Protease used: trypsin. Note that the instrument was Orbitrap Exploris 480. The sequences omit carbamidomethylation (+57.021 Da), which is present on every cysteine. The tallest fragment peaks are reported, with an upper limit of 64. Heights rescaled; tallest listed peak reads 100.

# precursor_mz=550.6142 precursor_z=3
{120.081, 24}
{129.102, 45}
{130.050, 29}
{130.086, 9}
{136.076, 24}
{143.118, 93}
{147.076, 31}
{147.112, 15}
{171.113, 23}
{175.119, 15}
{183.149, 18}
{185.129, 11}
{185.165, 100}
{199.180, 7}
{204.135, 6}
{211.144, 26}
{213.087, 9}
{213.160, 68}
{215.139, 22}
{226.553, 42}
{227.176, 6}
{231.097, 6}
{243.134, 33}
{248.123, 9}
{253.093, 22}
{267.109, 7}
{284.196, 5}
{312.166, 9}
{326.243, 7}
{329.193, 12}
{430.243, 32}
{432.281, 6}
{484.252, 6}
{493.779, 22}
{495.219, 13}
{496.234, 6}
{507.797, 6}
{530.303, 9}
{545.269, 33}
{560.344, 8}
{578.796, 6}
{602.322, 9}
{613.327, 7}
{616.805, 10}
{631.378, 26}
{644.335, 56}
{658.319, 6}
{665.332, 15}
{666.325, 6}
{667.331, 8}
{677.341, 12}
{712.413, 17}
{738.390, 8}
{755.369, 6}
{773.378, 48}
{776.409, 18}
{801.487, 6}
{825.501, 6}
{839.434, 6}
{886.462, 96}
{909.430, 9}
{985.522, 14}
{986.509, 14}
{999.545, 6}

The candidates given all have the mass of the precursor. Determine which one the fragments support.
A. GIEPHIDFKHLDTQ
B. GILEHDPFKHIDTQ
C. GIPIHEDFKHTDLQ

B.

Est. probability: 0.99
Labelled peaks:
y_1: 147.076
y_2: 248.123
y_8: 985.522
b_2: 171.113
b_3: 284.196
b_6: 665.332
b_8: 909.430
b_11++: 644.335
y_1-NH3: 130.050
y_2-NH3: 231.097
y_8-H2O++: 484.252
b_10-H2O++: 578.796
a_2: 143.118
int LEHD: 495.219
int PFKHID: 738.390
imm. F: 120.081